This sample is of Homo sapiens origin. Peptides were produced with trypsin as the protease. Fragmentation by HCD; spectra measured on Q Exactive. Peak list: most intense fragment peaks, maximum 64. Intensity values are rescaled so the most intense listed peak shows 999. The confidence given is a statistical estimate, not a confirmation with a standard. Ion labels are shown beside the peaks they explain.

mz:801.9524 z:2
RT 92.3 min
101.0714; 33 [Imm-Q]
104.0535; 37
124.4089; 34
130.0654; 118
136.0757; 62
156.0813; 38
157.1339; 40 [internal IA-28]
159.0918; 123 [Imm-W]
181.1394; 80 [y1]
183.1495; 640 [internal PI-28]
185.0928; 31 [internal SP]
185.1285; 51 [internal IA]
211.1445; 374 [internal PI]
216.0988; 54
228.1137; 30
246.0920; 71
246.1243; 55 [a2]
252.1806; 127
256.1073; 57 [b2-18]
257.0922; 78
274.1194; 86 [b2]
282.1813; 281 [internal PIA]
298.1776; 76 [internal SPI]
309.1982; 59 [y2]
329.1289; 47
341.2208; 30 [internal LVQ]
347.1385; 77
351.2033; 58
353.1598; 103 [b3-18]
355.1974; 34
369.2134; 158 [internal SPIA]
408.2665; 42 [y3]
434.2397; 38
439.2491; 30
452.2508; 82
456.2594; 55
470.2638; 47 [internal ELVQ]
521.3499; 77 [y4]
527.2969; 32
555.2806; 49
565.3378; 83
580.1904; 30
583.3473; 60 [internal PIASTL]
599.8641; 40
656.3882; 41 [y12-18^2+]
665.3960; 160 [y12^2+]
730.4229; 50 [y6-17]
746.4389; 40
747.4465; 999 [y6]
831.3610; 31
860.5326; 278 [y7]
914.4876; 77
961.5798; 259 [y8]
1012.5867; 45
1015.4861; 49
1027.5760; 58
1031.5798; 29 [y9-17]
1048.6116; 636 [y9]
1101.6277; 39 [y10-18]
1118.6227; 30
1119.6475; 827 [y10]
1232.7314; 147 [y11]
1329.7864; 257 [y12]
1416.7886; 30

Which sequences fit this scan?
WSPIASTLPELVQR[+6.0201] [0.99]

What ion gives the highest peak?
The peak at m/z 747.4465 is assigned to y6, which represents the last 6 residues (PELVQR), charge 1+.

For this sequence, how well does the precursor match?
m/z calculated: 801.9509. Resulting error: +1.9 ppm.

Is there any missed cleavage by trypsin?
There are none.

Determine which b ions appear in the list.
b2.